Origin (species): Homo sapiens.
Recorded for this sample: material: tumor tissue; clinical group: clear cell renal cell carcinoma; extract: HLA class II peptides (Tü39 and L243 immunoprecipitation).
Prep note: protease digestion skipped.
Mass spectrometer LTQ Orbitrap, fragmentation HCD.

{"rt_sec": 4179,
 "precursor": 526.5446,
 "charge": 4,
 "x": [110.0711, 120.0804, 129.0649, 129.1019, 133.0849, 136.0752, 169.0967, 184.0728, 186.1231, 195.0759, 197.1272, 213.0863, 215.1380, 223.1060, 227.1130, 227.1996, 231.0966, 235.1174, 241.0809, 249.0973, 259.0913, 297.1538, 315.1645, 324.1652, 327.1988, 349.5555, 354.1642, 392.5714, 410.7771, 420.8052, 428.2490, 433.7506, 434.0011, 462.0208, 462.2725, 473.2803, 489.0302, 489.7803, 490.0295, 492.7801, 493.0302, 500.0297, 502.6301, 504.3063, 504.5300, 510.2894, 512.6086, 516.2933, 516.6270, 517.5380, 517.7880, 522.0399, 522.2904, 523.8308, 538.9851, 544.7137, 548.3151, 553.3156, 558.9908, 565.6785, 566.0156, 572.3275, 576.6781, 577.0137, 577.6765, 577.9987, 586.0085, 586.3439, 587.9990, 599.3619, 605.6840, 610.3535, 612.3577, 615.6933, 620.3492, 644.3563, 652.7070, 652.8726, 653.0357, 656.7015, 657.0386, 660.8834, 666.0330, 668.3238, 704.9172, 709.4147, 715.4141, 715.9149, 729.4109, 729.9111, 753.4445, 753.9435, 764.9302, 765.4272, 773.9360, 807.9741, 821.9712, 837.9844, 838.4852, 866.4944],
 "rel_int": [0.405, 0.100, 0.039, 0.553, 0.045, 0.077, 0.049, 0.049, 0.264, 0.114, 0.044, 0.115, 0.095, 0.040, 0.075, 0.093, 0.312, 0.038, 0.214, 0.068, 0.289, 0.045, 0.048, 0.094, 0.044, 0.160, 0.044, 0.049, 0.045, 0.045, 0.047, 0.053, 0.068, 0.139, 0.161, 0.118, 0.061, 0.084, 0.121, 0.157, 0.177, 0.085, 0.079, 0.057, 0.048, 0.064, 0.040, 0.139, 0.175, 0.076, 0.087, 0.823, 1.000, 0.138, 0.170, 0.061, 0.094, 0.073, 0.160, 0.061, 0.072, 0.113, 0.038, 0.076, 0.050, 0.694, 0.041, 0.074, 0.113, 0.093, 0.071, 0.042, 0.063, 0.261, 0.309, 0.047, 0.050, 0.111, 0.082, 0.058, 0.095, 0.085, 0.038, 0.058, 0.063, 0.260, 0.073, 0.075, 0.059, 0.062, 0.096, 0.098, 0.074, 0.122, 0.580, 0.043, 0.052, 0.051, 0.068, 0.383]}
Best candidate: EEIGKELEELRARLLPHA
Probability: 99%
Chemical formula: C92H155N27O29
Monoisotopic mass: 2102.1484 Da
Share of listed intensity explained: 59%
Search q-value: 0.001
Observed mass: 2102.149 Da
Residues whose order the peaks leave open: L10-L15, H17-A18
Assigned peaks:
ion	m/z
parent-NH3^4+	522.2904
parent-H2O^4+	522.0399
y15^3+	577.9987
y13^2+	773.9360
imm H	110.0711
y15^2+	866.4944
a2	231.0966
b2	259.0913
int GK	186.1231
y16^3+	615.6933
y12^2+	709.4147
b2-H2O	241.0809
y13^3+ isotope	516.6270
y16^4+ isotope	462.2725
y9^3+	349.5555
y14^3+	558.9908
y13^3+	516.2933
y16^4+	462.0208
y9^2+	523.8308
y13-NH3^2+	765.4272
y12^3+	473.2803
y11^2+	652.8726
y3	324.1652
y2	227.1130
y13-H2O^2+	764.9302
y14^2+ isotope	838.4852
y15^4+ isotope	434.0011
b6-H2O	668.3238
y15^4+	433.7506
y14^2+	837.9844
y10^3+	392.5714
int GKE	315.1645
y11-NH3^2+	644.3563
int EIGK	428.2490
int GKE-H2O	297.1538
b3-H2O	354.1642
int PH	235.1174